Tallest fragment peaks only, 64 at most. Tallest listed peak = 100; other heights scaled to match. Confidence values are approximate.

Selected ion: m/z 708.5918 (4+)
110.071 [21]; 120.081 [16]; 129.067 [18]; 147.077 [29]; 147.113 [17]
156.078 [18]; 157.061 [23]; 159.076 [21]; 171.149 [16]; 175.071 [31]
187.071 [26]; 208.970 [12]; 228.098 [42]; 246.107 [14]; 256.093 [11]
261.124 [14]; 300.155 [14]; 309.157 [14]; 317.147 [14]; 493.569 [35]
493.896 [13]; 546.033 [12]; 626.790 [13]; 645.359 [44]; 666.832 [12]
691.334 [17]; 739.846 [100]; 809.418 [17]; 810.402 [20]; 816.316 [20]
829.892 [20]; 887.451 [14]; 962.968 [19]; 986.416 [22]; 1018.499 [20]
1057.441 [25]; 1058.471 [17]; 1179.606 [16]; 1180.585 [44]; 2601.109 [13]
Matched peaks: y13(2+) (739.846); b3-18 (228.098); y13(3+) (493.569); b2 (175.071); a2 (147.077); y9 (1057.441); b2-18 (157.061); y8 (986.416); SA internal (159.076); H immonium (110.071); y6 (816.316); y1 (156.078); AG internal (129.067); F immonium (120.081); PPN internal (309.157); ALD internal (300.155); b3 (246.107); b4 (317.147)
Top hit: SSAALDVHIGSLSDPPNIAGLSHFC(+57.02)EH 0.90
Mass error: +1.3 ppm; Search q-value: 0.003; From protein: Insulin-degrading enzyme (IDE, P14735); Residues: 86-112

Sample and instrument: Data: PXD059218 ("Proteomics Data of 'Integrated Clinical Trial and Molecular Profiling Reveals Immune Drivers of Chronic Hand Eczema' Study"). Organism(s): Homo sapiens. Proteins were subjected to digestion with trypsin. Instrument used: Orbitrap Exploris 480. Fragmentation used: HCD.